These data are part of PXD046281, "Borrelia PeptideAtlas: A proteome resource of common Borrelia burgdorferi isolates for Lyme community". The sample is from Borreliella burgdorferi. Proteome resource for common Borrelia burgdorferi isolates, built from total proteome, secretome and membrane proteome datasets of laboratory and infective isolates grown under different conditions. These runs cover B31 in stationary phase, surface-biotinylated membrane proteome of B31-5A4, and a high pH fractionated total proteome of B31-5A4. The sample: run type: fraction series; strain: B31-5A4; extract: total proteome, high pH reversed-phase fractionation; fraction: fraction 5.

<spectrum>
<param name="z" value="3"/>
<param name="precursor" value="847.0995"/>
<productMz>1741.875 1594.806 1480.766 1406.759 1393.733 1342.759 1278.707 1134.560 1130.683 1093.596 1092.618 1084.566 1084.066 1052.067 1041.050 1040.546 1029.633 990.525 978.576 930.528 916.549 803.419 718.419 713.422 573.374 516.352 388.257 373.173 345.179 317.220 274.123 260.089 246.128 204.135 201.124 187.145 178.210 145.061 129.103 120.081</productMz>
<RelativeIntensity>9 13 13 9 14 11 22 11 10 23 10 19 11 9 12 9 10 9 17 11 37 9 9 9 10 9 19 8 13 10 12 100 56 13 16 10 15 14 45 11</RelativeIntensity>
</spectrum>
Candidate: SGDLSTSDEKIM[Oxidation]ETIASELKAIGK (0.99)
Mass error: +1.3 ppm | Explained intensity: 54% | Measured neutral mass: 2538.277 Da
Peak annotations:
| m/z | ion |
|---|---|
| 129.103 | y1-H2O |
| 145.061 | b2 |
| 204.135 | y2 |
| 260.089 | b3 |
| 317.220 | y3 |
| 345.179 | a4 |
| 373.173 | b4 |
| 388.257 | y4 |
| 516.352 | y5 |
| 916.549 | y9 |
| 1029.633 | y10 |
| 1040.546 | y19++ |
| 1041.050 | y19++ isotope |
| 1052.067 | y20-CH4SO++ |
| 1084.066 | y20++ |
| 1084.566 | y20++ isotope |
| 1130.683 | y11 |
| 1342.759 | y13-CH4SO |
| 1406.759 | y13 |